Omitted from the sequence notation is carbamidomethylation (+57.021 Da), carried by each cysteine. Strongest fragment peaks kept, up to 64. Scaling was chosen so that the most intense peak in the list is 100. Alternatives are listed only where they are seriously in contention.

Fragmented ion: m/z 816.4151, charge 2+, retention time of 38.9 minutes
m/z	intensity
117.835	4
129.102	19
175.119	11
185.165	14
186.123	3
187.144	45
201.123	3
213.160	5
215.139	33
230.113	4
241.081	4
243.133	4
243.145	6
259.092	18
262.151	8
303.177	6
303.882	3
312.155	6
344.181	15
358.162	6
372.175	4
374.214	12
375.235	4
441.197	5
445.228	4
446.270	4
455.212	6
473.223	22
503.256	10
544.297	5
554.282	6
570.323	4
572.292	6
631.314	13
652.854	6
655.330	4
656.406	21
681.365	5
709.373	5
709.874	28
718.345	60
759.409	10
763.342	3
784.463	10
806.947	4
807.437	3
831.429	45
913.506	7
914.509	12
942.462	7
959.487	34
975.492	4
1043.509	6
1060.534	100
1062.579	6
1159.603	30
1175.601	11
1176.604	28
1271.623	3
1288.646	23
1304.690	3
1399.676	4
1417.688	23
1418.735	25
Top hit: TLQ[+0.9840]EVTQLSQEAQR
Confidence: 0.99
Mods: deamidation on Q3 | Elemental formula: C67H114N20O27 | Calculated mass: 1630.8162 Da | Mass error: -0.4 ppm | Matched intensity: 68% | Cleavages seen: 12 of 13 | Protein's organism: Homo sapiens
Assignments: y1 (175.119) | a2 (187.144) | int(VT) (201.123) | b2 (215.139) | int(TQ) (230.113) | int(Q[+0.9840]E-18) (241.081) | int(LQ[+0.9840]) (243.133) | int(Q[+0.9840]E) (259.092) | y2 (303.177) | b3 (344.181) | int(Q[+0.9840]EV) (358.162) | int(LQ[+0.9840]E) (372.175) | y3 (374.214) | a4 (445.228) | b4-18 (455.212) | b4 (473.223) | y4 (503.256) | a5 (544.297) | b5-18 (554.282) | b5 (572.292) | y5 (631.314) | b6-18 (655.330) | y6 (718.345) | y7 (831.429) | y8-17 (942.462) | y8 (959.487) | y9-17 (1043.509) | y9 (1060.534) | y10 (1159.603) | y11-17 (1271.623) | y11 (1288.646) | y12-18 (1399.676) | y12 (1417.688)

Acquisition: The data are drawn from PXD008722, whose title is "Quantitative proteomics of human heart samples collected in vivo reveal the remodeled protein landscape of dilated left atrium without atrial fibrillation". Origin (species): Homo sapiens. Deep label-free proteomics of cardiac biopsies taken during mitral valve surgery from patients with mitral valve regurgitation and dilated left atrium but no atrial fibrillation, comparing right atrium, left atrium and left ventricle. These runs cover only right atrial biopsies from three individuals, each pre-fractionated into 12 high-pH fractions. Recorded for this sample: material: right atrium biopsy; clinical group: mitral valve regurgitation; fraction: 12. Digestion of the proteins employed trypsin. MS/MS on Q Exactive, fragmentation by HCD.